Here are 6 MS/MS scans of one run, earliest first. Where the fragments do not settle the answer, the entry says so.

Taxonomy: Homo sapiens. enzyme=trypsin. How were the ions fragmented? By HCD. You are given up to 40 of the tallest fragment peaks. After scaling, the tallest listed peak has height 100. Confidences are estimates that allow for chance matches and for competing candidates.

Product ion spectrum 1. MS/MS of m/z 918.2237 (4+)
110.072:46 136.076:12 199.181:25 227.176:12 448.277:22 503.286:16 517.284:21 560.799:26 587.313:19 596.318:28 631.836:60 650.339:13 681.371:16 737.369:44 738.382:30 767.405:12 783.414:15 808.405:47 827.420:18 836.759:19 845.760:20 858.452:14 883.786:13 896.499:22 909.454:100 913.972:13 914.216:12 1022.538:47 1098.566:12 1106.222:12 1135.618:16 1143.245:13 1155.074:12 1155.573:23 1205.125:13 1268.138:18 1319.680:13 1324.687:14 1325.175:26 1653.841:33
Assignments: {"y4": 448.277, "y6 +SD": 650.339, "y7 +S": 737.369, "y8 +A": 808.405, "y9 +T": 909.454, "y10 +I": 1022.538, "y11 +L": 1135.618, "y16": 1653.841, "y16^2+": 827.420, "y22^2+": 1155.074, "b2 +LL": 227.176, "b6": 783.414, "b7 +L": 896.499, "b8^2+ +H": 517.284, "b9^2+ +S": 560.799, "b10^2+ +A": 596.318, "b11^2+ +A": 631.836, "b12^2+ +V": 681.371, "b23^2+": 1268.138, "b23^3+": 845.760, "b10-H2O^2+": 587.313, "b16-NH3^2+": 858.452, "a2": 199.181, "prec-NH3^4+": 913.972, "Imm-H": 110.072, "Imm-Y": 136.076, "prec-NH3^4+ isotope": 914.216, "y22^2+ isotope": 1155.573}
Potential peptides:
#1 LLQHYQLHSAAVNGLSFHPSGNYLITASSDSTLK, 0.99
Theoretical neutral mass: 3668.8587 Da; Protein: POC1 centriolar protein homolog A (POC1A, Q8NBT0); Protein's organism: Homo sapiens

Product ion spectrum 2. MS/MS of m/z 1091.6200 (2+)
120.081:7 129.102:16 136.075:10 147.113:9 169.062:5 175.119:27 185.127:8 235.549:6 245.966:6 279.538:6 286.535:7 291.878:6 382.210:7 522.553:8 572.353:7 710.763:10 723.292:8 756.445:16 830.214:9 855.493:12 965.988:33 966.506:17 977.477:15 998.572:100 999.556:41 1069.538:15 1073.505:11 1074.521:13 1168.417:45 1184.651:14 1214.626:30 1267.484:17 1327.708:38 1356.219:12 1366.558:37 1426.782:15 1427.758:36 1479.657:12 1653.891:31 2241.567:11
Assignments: {"y1 +R": 175.119, "y8": 998.572, "y10 +TD": 1214.626, "y11 +I": 1327.708, "y12 +V": 1426.782, "y14 +QV": 1653.891, "b7": 756.445, "b8 +V": 855.493, "b11 +ITD": 1184.651}
Potential peptides:
#1 MKLGVQVVITDPEKLDQIR, 0.90
Theoretical neutral mass: 2181.2191 Da; Protein: T-complex protein 1 subunit alpha (TCP1, P17987); Protein's organism: Homo sapiens

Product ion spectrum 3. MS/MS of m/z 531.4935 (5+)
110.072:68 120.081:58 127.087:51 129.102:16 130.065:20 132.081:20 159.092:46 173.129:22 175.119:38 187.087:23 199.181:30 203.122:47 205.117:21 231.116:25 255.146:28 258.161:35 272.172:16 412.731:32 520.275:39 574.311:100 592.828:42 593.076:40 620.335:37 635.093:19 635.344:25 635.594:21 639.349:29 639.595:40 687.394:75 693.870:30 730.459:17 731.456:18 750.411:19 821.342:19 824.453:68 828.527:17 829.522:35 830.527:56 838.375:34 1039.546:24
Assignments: {"y1 +R": 175.119, "y4 +NWV": 574.311, "y5 +I": 687.394, "y6 +H": 824.453, "y6^2+": 412.731, "y8 +SQ": 1039.546, "y8^2+": 520.275, "y10^2+ +SL": 620.335, "y11^2+ +F": 693.870, "y12^2+ +L": 750.411, "a2": 258.161, "Imm-H": 110.072, "Imm-F": 120.081, "Imm-W": 159.092}
Potential peptides:
#1 VWATHRQKFLFSLSQHINWVR, 0.90
Theoretical neutral mass: 2652.4190 Da; Protein: POC1 centriolar protein homolog A (POC1A, Q8NBT0); Protein's organism: Homo sapiens

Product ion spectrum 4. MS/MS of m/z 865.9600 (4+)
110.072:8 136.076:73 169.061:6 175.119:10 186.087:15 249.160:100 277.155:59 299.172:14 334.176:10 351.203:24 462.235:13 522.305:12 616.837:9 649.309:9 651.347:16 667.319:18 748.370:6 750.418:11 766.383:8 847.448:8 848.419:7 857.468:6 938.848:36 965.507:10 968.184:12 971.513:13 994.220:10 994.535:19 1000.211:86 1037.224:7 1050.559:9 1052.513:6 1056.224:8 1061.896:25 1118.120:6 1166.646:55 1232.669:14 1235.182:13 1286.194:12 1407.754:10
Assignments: {"y1 +R": 175.119, "y4 +YAL": 522.305, "y5 +E": 651.347, "y6 +V": 750.418, "y8 +SQ": 965.507, "y11 +PGL": 1232.669, "y11^2+": 616.837, "y20^2+": 1118.120, "y21^2+ +P": 1166.646, "y22^2+ +H": 1235.182, "y23^3+ +T": 857.468, "y25^2+ +PF": 1407.754, "y25^3+": 938.848, "y27^3+ +PS": 1000.211, "y29^3+ +GQ": 1061.896, "b2 +YL": 277.155, "b3 +G": 334.176, "b4 +Q": 462.235, "a2": 249.160, "internal GQ": 186.087, "internal LGQ": 299.172, "internal PSPFTH": 667.319, "Imm-H": 110.072, "Imm-Y": 136.076}
Potential peptides:
#1 YLGQPSPFTHPHLLRPGEVTPGLSQVEYALR isolated at M+1, 0.90
Theoretical neutral mass: 3458.8099 Da; Protein: Xaa-Pro aminopeptidase 3 (XPNPEP3, Q9NQH7); Protein's organism: Homo sapiens

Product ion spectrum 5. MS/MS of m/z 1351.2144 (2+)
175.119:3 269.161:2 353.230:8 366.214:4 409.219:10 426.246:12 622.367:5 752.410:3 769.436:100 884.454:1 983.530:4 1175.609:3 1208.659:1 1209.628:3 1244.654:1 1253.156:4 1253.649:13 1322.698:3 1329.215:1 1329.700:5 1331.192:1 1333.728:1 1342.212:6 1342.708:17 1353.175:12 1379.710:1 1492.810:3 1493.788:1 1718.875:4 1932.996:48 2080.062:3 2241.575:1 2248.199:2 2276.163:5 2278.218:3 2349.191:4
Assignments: {"y1 +R": 175.119, "y4 +PPG": 426.246, "y6 +PV": 622.367, "y7 +F": 769.436, "y8 +D": 884.454, "y9 +V": 983.530, "y11 +PE": 1209.628, "y12 +L": 1322.698, "y14 +GN": 1493.788, "y23": 2349.191, "y24^2+ +R": 1253.156, "b3 +VPR": 353.230, "b12": 1208.659, "b14 +GN": 1379.710, "b15 +L": 1492.810, "b17 +PE": 1718.875, "b19 +VD": 1932.996, "b20 +F": 2080.062, "b22 +PV": 2276.163, "y4-NH3": 409.219, "y7-NH3": 752.410, "y24-NH3^2+": 1244.654, "prec-H2O^2+": 1342.212, "prec-NH3^2+": 1342.708, "y24^2+ isotope": 1253.649}
Potential peptides:
#1 VPRPPATLASSMGNLPEVDFPVPPGR, 0.90
Theoretical neutral mass: 2700.4058 Da; Protein: POC1 centriolar protein homolog A (POC1A, Q8NBT0); Protein's organism: Homo sapiens

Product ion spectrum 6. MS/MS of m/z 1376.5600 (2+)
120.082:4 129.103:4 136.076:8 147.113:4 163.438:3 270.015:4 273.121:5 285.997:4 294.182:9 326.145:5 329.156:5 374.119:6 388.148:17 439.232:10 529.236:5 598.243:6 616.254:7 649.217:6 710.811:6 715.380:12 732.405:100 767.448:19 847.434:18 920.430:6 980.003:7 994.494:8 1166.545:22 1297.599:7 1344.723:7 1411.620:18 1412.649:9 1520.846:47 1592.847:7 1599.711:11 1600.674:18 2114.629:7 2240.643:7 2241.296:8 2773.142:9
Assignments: {"y1 +K": 147.113, "y2 +F": 294.182, "y6": 732.405, "y7 +D": 847.434, "y8 +F": 994.494, "y10 +GD": 1166.545, "y11 +M": 1297.599, "y14 +GMN(+0.98)": 1600.674, "y1-H2O": 129.103, "y6-NH3": 715.380, "b6-NH3": 649.217, "internal SGQ": 273.121, "internal PNN": 326.145, "internal DEE": 374.119, "internal DSGQ": 388.148, "internal PNNI": 439.232, "Imm-F": 120.082, "Imm-Y": 136.076}
Potential peptides:
#1 YDSGQDLDEEGMN(+0.98)MGDFDPNNIFK, 0.40
#2 YDSGQ(+0.98)DLDEEGMNMGDFDPNNIFK, 0.40
#3 YDSGQDLDEEGMNMGDFDPNNIFK isolated at M+1, 0.10
Protein: DnaJ homolog subfamily C member 7 (DNAJC7, Q99615); Protein's organism: Homo sapiens